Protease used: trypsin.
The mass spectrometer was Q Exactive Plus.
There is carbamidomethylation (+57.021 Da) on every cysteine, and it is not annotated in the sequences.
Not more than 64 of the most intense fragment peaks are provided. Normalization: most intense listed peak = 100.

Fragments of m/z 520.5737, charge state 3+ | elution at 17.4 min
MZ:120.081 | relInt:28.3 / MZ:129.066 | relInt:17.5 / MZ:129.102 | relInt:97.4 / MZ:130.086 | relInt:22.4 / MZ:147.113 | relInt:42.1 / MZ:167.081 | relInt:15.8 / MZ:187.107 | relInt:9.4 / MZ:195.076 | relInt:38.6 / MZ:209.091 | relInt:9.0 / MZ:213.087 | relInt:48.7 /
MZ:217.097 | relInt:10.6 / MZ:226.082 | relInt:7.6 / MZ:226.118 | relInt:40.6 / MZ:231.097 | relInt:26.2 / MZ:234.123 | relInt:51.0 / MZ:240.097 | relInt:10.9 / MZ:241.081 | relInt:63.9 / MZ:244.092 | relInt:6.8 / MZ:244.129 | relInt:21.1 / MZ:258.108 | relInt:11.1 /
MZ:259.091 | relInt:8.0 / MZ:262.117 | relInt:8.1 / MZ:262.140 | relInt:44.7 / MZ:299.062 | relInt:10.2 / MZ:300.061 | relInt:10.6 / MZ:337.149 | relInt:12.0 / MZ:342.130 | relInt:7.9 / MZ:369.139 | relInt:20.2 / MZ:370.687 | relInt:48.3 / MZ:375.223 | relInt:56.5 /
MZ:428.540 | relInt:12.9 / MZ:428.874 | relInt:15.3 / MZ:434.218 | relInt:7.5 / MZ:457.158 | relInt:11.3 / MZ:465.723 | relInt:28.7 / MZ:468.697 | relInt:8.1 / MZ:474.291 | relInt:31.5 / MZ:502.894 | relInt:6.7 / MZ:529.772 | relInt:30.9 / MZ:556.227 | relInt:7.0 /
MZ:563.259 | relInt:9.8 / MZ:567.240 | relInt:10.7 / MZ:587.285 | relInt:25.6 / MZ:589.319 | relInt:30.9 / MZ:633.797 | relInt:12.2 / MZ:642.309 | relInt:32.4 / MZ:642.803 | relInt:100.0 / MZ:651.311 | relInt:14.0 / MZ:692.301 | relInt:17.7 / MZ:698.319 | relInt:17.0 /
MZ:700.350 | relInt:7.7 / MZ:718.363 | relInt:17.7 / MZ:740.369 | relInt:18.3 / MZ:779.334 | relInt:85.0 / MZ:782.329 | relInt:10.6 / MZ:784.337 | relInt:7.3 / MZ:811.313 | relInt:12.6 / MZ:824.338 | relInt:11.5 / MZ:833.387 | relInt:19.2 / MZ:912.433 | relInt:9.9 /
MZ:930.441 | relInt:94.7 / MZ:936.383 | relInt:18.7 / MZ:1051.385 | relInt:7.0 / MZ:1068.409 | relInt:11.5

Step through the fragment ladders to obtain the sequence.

Taking the precursor at m/z 520.5737 with its charge of 3+, we get a neutral mass of 1558.699 Da.

y ladder from the C-terminus, baseline water + proton = 19.018:
y1 147.113: +128.095 = K
y2 262.140: +115.027 = D
y3 375.223: +113.083 = L/I
y4 474.291: +99.068 = V
y5 589.319: +115.028 = D
y6 718.363: +129.044 = E
y7 833.387: +115.024 = D
y8 930.441: +97.054 = P
From the last y ion up to MH+: 629.27 = residues not identified by this step

So far the sequence reads <629.27>PDEDVLDK, with masses in place of the unread parts. Each L may be isoleucine.

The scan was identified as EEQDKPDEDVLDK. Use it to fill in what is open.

629.27: EEQDK, 629.266 by calculation
Whole peptide: calculated 1558.700 Da, measured 1558.699.

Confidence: 0.99
Matched peaks:
mz,ion
147.113,y1
262.140,y2
375.223,y3
474.291,y4
589.319,y5
718.363,y6
833.387,y7
930.441,y8
465.723,y8 2+
529.772,y9 2+
587.285,y10 2+
651.311,y11 2+
259.091,b2
129.102,y1-H2O
130.086,y1-NH3
244.129,y2-H2O
700.350,y6-H2O
912.433,y8-H2O
642.309,y11-H2O 2+
642.803,y11-NH3 2+
241.081,b2-H2O
369.139,b3-H2O
824.338,b7-H2O
1068.409,b9-H2O
231.097,a2
213.087,int(PD)
240.097,int(EQ-H2O)
244.092,int(QD)
258.108,int(EQ)
342.130,int(PDE)
457.158,int(PDED)
556.227,int(PDEDV)
Likely also present: NFSEEQMR, 2+, precursor 520.73. Ions: b2 262.117, y3 434.218, y4 563.259, y5 692.301, y6 779.334